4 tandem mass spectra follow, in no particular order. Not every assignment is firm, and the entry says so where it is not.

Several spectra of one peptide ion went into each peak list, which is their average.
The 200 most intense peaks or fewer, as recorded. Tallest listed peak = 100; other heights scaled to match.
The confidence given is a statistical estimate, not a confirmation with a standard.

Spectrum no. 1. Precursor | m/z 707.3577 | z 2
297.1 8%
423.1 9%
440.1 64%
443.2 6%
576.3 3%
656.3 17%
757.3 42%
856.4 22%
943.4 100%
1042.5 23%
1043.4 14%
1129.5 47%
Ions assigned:
y4	440.1
y6 +TD	656.3
y7 +T	757.3
y8 +V	856.4
y9 +S	943.4
y10 +V	1042.5
y11 +S	1129.5
y4-NH3	423.1
a6	443.2
y10 iso1	1043.4
Hits:
1) AGGVSVSVTTDHGAR (secure, 99%)
Monoisotopic mass: 1412.7008 Da

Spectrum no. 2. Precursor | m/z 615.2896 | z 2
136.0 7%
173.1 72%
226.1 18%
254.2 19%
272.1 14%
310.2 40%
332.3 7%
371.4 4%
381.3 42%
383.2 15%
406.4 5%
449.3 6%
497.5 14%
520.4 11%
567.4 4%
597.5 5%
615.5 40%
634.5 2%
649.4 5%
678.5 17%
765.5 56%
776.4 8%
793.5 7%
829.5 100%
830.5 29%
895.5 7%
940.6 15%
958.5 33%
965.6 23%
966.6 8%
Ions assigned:
y2 +YK	310.2
y3 +A	381.3
y7	829.5
y8 +E	958.5
b3 +EAA	272.1
y7-H2O²⁺	406.4
y8-H2O	940.6
b3-H2O	254.2
b4-H2O	383.2
a2	173.1
y7 iso1	830.5
Hits:
1) EAAESTM[+15.9949]IAYK (secure, 99%)
Monoisotopic mass: 1228.5646 Da

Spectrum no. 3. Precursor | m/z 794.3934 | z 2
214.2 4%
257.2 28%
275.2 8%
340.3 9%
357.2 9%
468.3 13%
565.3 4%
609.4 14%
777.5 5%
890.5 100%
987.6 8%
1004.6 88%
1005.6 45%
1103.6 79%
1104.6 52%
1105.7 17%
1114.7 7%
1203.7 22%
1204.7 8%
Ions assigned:
y5	609.4
y8 +PAL	890.5
y9 +N	1004.6
y10 +V	1103.6
y9-NH3	987.6
b5-NH3	468.3
b8-H2O	777.5
y9 iso1	1005.6
y10 iso1	1104.6
Hits:
1) EAGQVVNPALESMSR (probable, 90%)
Monoisotopic mass: 1586.7723 Da

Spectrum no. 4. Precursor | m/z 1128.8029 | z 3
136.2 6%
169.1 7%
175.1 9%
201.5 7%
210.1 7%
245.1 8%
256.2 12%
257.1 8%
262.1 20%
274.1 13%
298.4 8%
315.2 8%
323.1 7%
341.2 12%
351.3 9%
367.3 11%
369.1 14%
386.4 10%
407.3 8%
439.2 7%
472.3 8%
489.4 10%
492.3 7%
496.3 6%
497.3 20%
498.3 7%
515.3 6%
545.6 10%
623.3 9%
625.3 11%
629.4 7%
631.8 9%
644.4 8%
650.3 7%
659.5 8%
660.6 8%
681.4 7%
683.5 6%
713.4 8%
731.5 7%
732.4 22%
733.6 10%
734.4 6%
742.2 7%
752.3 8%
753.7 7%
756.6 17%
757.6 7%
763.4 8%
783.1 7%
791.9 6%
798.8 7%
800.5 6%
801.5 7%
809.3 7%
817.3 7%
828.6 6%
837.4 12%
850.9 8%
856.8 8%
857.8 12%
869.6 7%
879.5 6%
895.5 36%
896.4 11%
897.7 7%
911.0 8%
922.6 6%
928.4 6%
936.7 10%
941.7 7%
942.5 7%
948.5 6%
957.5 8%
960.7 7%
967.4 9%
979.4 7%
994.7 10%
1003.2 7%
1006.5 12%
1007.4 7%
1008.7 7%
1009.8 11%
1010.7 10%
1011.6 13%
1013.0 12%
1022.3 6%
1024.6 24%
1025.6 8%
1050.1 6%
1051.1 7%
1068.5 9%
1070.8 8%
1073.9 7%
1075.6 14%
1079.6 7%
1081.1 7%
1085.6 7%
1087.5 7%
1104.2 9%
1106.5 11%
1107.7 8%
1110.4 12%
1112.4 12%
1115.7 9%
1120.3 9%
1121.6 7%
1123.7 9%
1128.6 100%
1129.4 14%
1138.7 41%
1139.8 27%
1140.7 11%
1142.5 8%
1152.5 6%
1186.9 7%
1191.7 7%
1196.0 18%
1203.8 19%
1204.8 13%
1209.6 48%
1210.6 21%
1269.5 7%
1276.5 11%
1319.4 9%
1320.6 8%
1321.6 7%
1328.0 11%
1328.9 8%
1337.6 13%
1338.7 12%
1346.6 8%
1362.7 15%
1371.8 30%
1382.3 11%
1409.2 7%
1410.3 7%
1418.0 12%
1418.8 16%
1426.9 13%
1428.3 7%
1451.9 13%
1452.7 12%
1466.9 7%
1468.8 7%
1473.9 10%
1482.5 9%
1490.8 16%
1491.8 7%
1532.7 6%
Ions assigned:
y1 +R	175.1
y2 +S	262.1
y4 +NI	489.4
y6 +NE	732.4
y7 +Y	895.5
y8 +E	1024.6
y9 +N	1138.7
y10 +A	1209.6
y11 +Q	1337.6
y12 +N[+0.9840]	1452.7
y19²⁺	1112.4
y24²⁺	1371.8
b5	515.3
y4-NH3	472.3
y9-NH3	1121.6
y24-H2O²⁺	1362.7
y26-H2O²⁺	1490.8
b2-H2O	169.1
b3-H2O	256.2
b5-H2O	497.3
b7-NH3	713.4
y17-H2O²⁺ or y8-H2O	1006.5
imm(Y)	136.2
y6 iso1	733.6
y7 iso1	896.4
y8 iso1	1025.6
y9 iso1	1139.8
y10 iso1	1210.6
y11 iso1	1338.7
Hits:
1) EGSLQQSSC[+57.0215]PSHGEDEGFN[+0.9840]QANEYNENISR (uncertain, 55%)
2) EGSLQQSSC[+57.0215]PSHGEDEGFNQ[+0.9840]ANEYNENISR (outside chance, 20%)
3) EGSLQQSSC[+57.0215]PSHGEDEGFNQAN[+0.9840]EYNENISR (outside chance, 20%)
Too few site-determining ions to place the modification firmly.

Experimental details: The sample is from Zea mays. Method used for fragmentation: HCD. MS2 resolution: low (0.5 m/z tolerance).